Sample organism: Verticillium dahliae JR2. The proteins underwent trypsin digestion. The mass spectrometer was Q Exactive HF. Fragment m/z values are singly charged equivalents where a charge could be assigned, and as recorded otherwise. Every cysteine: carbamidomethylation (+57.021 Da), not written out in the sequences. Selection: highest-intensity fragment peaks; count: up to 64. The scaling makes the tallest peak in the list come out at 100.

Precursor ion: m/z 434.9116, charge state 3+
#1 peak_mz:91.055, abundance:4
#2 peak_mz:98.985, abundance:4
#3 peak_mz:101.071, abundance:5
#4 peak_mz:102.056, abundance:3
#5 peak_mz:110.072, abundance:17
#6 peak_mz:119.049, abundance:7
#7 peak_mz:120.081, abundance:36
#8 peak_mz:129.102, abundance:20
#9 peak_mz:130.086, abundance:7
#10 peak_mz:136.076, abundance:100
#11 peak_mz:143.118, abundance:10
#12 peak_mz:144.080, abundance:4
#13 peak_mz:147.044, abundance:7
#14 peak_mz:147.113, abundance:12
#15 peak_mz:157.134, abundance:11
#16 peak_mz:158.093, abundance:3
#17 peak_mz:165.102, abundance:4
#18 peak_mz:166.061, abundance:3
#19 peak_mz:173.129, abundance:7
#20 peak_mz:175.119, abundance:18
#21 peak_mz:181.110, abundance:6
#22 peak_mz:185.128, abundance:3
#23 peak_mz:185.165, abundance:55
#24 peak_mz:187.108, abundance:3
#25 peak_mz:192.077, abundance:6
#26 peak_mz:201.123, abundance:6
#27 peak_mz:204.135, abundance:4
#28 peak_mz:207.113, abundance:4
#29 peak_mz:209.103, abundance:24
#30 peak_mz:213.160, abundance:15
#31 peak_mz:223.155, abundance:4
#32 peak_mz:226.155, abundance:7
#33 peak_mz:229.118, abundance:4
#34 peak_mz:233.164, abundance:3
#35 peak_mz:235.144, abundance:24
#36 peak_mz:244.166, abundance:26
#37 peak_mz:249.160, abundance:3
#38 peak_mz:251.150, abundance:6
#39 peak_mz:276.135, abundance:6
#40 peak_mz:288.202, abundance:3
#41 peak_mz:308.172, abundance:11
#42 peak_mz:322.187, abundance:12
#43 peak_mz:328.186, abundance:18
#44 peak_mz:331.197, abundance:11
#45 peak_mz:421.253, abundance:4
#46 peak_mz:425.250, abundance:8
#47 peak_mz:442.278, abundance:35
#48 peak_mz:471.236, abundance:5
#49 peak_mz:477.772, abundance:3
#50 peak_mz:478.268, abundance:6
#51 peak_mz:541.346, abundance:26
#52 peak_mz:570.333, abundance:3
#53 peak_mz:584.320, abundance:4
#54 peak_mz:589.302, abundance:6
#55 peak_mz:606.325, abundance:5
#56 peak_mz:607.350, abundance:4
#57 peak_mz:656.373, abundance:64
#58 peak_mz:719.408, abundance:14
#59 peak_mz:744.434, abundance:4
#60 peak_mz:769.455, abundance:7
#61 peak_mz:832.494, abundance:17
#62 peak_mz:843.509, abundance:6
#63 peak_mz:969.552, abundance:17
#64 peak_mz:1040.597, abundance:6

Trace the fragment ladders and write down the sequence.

Precursor m/z = 434.9116, charge = 3+, neutral mass = 1301.713 Da.

y ladder, starting at 19.018 for water plus a proton, read from the C-terminus:
y1 147.113: +128.095 = K
y2 244.166: +97.053 = P
y3 331.197: +87.031 = S
y4 478.268: +147.071 = F
y5 606.325: +128.057 = Q
y6 719.408: +113.083 = L/I
y7 832.494: +113.086 = L/I
y8 969.552: +137.058 = H
y9 1040.597: +71.045 = A
What is left from the last y ion to MH+: 262.12 = a gap that fits V + Y (order open)

The b ladder begins at 1.007 (a proton) and is read from the N-terminus:
b? 471.236: +470.229 = an unread stretch
b? 584.320: +113.084 = L/I

Result: (262.12 Da)AHLLQFSPK, incomplete where a mass is shown. L is written for L/I.

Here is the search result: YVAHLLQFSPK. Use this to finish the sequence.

- YV: calculated 262.132, observed 262.12
Whole peptide: calculated 1301.713 Da, measured 1301.713.

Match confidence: very high
Peak labels:
- 136.076: imm. Y
- 120.081: imm. F
- 244.166: y2
- 209.103: int(AH)
- 235.144: a2
- 129.102: y1-H2O
- 110.072: imm. H
- 832.494: y7
- 969.552: y8
- 719.408: y6
- 322.187: int(AHL)
- 147.113: y1
- 331.197: y3
- 308.172: int(VAH)
- 226.155: y2-H2O
- 130.086: y1-NH3
- 589.302: y5-NH3
- 478.268: y4
- 251.150: int(HL)
- 181.110: int(AH-CO)
- 1040.597: y9
- 276.135: int(QF)
- 471.236: b4
- 101.071: imm. Q
- 606.325: y5
- 421.253: int(VAHL)
- 223.155: int(HL-CO)
- 584.320: b5
- 570.333: y10++